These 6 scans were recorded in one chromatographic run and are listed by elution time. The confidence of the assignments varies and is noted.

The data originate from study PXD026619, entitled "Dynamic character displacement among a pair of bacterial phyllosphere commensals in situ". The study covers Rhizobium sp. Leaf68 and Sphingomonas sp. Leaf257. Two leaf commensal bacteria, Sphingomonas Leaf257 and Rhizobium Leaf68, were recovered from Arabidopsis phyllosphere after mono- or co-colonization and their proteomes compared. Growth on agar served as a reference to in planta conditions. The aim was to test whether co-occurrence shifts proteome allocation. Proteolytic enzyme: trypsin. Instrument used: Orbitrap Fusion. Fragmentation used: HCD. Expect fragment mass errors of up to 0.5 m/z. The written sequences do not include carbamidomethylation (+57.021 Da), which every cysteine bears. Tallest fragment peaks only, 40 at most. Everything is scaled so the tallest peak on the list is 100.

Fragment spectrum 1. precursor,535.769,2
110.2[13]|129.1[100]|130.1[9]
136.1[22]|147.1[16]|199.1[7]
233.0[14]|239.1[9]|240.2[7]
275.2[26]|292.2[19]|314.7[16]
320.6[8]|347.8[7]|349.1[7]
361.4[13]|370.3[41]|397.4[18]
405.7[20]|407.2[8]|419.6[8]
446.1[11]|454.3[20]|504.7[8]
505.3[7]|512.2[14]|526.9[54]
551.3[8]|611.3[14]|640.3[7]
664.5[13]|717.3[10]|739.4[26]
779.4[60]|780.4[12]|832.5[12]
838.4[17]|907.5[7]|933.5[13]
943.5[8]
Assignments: no ion series assigned
Assignment: no peptide assigned

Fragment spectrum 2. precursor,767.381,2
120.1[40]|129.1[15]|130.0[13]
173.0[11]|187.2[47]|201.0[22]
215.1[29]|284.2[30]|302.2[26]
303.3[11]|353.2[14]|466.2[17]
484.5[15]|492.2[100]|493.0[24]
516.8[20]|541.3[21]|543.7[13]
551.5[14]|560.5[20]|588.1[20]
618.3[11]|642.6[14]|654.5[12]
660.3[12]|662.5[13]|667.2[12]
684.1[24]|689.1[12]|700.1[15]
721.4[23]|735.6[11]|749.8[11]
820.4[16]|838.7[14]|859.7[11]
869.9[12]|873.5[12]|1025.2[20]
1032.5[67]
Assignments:
m/z 187.2: a2
m/z 215.1: b2
m/z 284.2: b3-H2O
m/z 302.2: b3
m/z 492.2: y4
m/z 493.0: y4 isotope
m/z 516.8: y9 2+
m/z 551.5: y10-H2O 2+
m/z 560.5: y10 2+
m/z 660.3: y12 2+
m/z 721.4: y6
m/z 820.4: y7
m/z 1032.5: y9
Assignment: TLSLSPDVNDPGYR
Chance of being right: 95%

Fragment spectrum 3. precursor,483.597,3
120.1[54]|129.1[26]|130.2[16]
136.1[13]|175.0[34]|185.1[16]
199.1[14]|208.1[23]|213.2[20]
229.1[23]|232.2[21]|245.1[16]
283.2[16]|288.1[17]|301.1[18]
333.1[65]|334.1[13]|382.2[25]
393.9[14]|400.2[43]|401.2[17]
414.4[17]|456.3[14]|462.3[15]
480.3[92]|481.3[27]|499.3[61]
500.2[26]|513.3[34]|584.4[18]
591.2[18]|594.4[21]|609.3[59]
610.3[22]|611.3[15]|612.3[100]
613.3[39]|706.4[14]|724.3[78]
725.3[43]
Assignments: no ion series assigned
Assignment: no confident match

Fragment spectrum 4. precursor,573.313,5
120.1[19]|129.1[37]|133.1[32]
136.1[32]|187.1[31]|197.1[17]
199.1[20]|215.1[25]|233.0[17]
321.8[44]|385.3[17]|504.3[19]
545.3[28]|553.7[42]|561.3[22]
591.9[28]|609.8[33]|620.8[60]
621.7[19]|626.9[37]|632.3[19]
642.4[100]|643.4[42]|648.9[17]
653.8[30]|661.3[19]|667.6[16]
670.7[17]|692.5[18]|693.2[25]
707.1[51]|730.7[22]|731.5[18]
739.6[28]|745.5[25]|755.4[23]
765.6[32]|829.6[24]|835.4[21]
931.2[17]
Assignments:
m/z 136.1: immonium Y
m/z 197.1: b2
m/z 321.8: y6 2+
m/z 545.3: y5
m/z 553.7: y15 3+
m/z 561.3: b15 3+
m/z 591.9: y16 3+ or y11 2+
m/z 620.8: y17 3+
m/z 642.4: y6
m/z 643.4: y6 isotope
m/z 653.8: y18 3+
m/z 667.6: b12 2+
m/z 707.1: y19 3+ or b13-H2O 2+
m/z 755.4: y7
m/z 765.6: y14 2+
m/z 829.6: y15 2+
m/z 835.4: y23 3+ or b23 3+
Assignment: VPYGTLLCVSDKPLHGELKLPGQANR
Chance of being right: 90%

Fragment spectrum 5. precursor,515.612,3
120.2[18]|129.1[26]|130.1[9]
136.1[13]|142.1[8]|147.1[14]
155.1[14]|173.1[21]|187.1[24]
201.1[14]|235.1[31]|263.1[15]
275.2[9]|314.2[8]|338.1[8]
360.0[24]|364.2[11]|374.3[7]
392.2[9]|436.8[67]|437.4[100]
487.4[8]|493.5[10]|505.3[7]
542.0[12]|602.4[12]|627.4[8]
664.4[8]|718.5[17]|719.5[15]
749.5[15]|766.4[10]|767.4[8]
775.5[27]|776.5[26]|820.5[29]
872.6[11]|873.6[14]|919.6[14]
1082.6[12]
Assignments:
m/z 120.2: immonium F
m/z 136.1: immonium Y
m/z 147.1: y1
m/z 235.1: a2
m/z 263.1: b2
m/z 275.2: y2
m/z 364.2: b3
m/z 374.3: y3
m/z 487.4: y4
m/z 542.0: y9 2+
m/z 602.4: y5
m/z 749.5: y6
m/z 820.5: y7
m/z 919.6: y8
m/z 1082.6: y9
Assignment: MMTVYVAFDLVKK
Chance of being right: 99%

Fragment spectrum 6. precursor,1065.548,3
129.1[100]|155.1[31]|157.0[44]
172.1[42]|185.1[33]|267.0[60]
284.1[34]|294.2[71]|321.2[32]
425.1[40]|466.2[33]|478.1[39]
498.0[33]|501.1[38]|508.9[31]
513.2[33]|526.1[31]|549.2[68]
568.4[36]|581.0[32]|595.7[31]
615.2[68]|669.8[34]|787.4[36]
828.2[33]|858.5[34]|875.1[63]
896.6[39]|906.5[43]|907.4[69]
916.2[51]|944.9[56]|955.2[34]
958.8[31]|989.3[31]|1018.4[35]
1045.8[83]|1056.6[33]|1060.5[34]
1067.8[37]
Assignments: no ion series assigned
Assignment: unidentified